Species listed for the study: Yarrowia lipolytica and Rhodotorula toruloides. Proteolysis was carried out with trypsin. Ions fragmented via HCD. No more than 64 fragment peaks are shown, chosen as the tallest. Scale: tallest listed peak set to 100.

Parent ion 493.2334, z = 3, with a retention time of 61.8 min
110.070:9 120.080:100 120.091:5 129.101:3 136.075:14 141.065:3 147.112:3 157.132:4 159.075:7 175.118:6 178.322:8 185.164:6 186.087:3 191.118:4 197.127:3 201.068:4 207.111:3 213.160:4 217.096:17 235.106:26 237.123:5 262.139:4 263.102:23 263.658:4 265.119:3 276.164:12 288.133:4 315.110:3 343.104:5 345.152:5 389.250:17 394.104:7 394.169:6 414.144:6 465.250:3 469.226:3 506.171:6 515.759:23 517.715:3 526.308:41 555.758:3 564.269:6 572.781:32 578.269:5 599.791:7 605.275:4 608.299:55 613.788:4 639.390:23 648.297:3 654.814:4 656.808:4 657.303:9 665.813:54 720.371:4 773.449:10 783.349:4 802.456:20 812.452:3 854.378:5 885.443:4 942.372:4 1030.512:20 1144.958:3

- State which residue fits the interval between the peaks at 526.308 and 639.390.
  Between the peaks lies a gap of 113.082, matching leucine or isoleucine (L/I), for which the residue mass is 113.084.

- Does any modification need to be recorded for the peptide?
  Yes, the following: N-ethylmaleimide on C5.

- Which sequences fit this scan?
  FDANC[+125.0477]YIHLTR
Estimated probability: 99%

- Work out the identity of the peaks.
  175.118,y1
276.164,y2
389.250,y3
526.308,y4
263.658,y4^2
639.390,y5
802.456,y6
1030.512,y7
515.759,y7^2
572.781,y8^2
608.299,y9^2
665.813,y10^2
263.102,b2
564.269,y8-NH3^2
599.791,y9-NH3^2
656.808,y10-H2O^2
657.303,y10-NH3^2
235.106,a2
186.087,internal AN
315.110,internal NC[+125.0477]-CO
343.104,internal NC[+125.0477]
414.144,internal ANC[+125.0477]
506.171,internal NC[+125.0477]Y
110.070,imm. H
120.080,imm. F
136.075,imm. Y

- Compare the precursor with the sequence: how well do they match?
  The error is -2.4 ppm relative to the theoretical m/z of 493.2346.

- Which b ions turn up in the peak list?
  b2.